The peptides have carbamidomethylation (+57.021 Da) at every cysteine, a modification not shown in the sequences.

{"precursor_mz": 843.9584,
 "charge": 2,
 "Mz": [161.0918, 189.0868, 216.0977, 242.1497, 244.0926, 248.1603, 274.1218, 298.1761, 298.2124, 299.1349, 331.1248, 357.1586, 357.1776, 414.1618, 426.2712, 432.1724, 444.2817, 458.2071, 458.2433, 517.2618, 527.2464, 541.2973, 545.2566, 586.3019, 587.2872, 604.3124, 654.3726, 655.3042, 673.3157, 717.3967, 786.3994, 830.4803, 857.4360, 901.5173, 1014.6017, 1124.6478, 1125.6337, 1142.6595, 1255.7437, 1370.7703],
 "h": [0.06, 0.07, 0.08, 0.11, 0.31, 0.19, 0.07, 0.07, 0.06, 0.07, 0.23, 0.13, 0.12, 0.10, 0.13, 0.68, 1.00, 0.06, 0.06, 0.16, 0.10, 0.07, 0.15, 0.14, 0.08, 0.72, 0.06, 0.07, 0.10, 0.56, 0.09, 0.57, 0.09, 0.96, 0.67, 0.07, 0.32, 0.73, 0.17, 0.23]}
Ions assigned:
- y2 +TK, 248.1603
- y4 +PV, 444.2817
- y5 +C, 604.3124
- y6 +I, 717.3967
- y7 +I, 830.4803
- y8 +A, 901.5173
- y9 +L, 1014.6017
- y10 +Q, 1142.6595
- y11 +I, 1255.7437
- y12 +D, 1370.7703
- b2 +TS, 189.0868
- b4 +QD, 432.1724
- b5 +I, 545.2566
- b6 +Q, 673.3157
- b7 +L, 786.3994
- b8 +A, 857.4360
- y4-H2O, 426.2712
- y5-H2O, 586.3019
- y5-NH3, 587.2872
- y10-H2O, 1124.6478
- y10-NH3, 1125.6337
- b3-H2O, 299.1349
- b4-H2O, 414.1618
- b5-H2O, 527.2464
- b6-H2O, 655.3042
- a2, 161.0918
- a5, 517.2618
- internal SQ, 216.0977
- internal IQ, 242.1497
- internal QD, 244.0926
- internal IC, 274.1218
- internal PVT, 298.1761
- internal LAI, 298.2124
- internal SQD, 331.1248
- internal CPV, 357.1586
- internal QDI, 357.1776
- internal CPVT, 458.2071
- internal AIIC, 458.2433
Ranked matches:
* TSQDIQLAIICPVTK (very strong, 99%)
Modified residues: only the fixed ones
Intensity explained: 99%
Residues whose order the peaks leave open: T1-S2, P12-V13, T14-K15

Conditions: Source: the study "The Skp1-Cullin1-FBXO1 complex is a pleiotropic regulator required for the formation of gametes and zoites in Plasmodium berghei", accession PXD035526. Species of origin: Plasmodium berghei anka. The sample: strain: ANKA; extract: anti-HA co-immunoprecipitation.